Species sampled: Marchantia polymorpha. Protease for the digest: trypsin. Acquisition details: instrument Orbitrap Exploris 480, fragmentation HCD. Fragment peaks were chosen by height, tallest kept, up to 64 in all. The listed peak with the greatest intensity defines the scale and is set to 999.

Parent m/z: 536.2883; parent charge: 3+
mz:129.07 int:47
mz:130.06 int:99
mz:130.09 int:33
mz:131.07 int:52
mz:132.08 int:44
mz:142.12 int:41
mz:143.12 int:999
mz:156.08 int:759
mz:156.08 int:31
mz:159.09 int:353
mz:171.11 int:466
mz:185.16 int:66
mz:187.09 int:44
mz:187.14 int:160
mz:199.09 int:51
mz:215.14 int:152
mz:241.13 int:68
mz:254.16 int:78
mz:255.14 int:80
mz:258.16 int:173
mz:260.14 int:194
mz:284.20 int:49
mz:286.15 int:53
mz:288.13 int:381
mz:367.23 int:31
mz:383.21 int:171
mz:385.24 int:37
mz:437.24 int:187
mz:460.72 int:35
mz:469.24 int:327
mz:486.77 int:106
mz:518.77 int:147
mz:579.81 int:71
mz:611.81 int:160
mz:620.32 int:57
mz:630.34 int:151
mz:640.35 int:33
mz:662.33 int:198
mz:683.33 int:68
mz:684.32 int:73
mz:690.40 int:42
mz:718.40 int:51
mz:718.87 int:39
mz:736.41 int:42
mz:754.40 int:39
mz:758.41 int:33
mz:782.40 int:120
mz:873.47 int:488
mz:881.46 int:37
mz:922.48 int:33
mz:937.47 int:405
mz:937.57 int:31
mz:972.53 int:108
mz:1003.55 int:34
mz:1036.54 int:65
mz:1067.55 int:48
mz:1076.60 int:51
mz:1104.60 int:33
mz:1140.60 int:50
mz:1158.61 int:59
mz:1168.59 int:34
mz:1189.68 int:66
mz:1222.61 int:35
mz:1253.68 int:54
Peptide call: AVITWVPRPGQM[Oxidation]VH
Estimated probability: 0.75
Other possibilities: AVITWVPRP[Oxidation]GQMVH - 0.25
These differ only in where the modification sits.
Neutral mass: 1605.843 Da
Assignments for the leading candidate:
- 143.12: a2
- 156.08: y1
- 159.09: imm W
- 171.11: b2
- 187.14: internal IT-CO
- 215.14: internal IT
- 254.16: internal PR
- 255.14: y2
- 258.16: internal WV-CO
- 260.14: internal TW-CO
- 284.20: b3
- 286.15: internal WV
- 288.13: internal TW
- 367.23: b4-H2O
- 383.21: internal WVP
- 385.24: b4
- 437.24: y8-CH4SO²⁺
- 460.72: y8-NH3²⁺
- 469.24: y8²⁺
- 486.77: y9-CH4SO²⁺
- 518.77: y9²⁺
- 579.81: y10-CH4SO²⁺
- 611.81: y10²⁺
- 620.32: y6-CH4SO
- 630.34: y11-CH4SO²⁺
- 662.33: y11²⁺
- 683.33: internal PRPGQM[Oxidation]
- 684.32: y6
- 718.87: y12²⁺
- 873.47: y8-CH4SO
- 937.47: y8
- 972.53: y9-CH4SO
- 1036.54: y9
- 1158.61: y10-CH4SO
- 1222.61: y10